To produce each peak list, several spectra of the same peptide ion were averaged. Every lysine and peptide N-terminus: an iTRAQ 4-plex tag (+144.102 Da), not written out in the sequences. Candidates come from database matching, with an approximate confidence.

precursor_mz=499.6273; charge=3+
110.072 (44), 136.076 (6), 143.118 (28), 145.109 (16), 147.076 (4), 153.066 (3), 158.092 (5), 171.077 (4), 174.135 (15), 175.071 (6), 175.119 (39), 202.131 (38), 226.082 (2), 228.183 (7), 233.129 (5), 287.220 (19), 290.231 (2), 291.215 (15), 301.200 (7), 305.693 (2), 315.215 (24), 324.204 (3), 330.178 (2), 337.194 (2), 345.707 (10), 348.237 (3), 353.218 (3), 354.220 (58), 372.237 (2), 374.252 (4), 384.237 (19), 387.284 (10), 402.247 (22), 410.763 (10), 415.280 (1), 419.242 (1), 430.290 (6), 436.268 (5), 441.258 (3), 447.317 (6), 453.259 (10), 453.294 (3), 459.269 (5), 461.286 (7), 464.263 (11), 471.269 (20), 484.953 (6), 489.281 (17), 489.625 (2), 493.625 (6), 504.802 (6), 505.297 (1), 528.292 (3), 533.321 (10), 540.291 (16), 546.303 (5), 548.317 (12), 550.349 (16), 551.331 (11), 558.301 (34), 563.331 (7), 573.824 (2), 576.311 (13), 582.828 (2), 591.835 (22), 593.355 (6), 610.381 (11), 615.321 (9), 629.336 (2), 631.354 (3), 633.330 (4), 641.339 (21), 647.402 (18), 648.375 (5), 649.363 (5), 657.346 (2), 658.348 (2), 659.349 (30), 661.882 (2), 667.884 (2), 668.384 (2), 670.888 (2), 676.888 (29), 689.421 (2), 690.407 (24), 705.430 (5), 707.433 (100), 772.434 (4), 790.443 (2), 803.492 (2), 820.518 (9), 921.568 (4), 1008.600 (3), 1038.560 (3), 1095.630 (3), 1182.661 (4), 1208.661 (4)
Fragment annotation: y1 +R = 175.119, y2 +K = 447.317, y3 +Y = 610.381, y3^2+ = 305.693, y4 +P = 707.433, y4^2+ = 354.220, y5 +L = 820.518, y5^2+ = 410.763, y6 +T = 921.568, y6^2+ = 461.286, y7 +S = 1008.600, y7^2+ = 504.802, y8 +S = 1095.630, y8^2+ = 548.317, y9 +S = 1182.661, y9^2+ = 591.835, y10^2+ +I = 648.375, b1 +G = 202.131, b2 +I = 315.215, b3 +S = 402.247, b4 +S = 489.281, b5 +S = 576.311, b7 +TL = 790.443, b10^2+ +PYK = 661.882, y1-NH3 = 158.092, y2-NH3 = 430.290, y3-NH3 = 593.355, y4-H2O = 689.421, y4-NH3 = 690.407, y4-NH3^2+ = 345.707, y5-NH3 = 803.492, y9-H2O^2+ = 582.828, b3-H2O = 384.237, b4-H2O = 471.269, b5-H2O = 558.301, b6-H2O = 659.349, b7-H2O = 772.434, a1 = 174.135, a2 = 287.220, a3 = 374.252, p-H2O^3+ = 493.625, internal SS-CO = 147.076, internal SS = 175.071, internal YK = 436.268, internal PYK = 533.321, Y immonium = 136.076, tag ion = 145.109, y7^2+ 13C = 505.297
Match: GISSSTLPYKR, probability 99%
PTMs: only the fixed ones
Theoretical neutral mass: 1495.8602 Da
Matched intensity: 66%
Cleavages seen: 10 of 10
Stretches of unproven order: none

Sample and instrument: In terms of species, the sample is from Plasmodium falciparum. For these spectra the fragmentation method was HCD.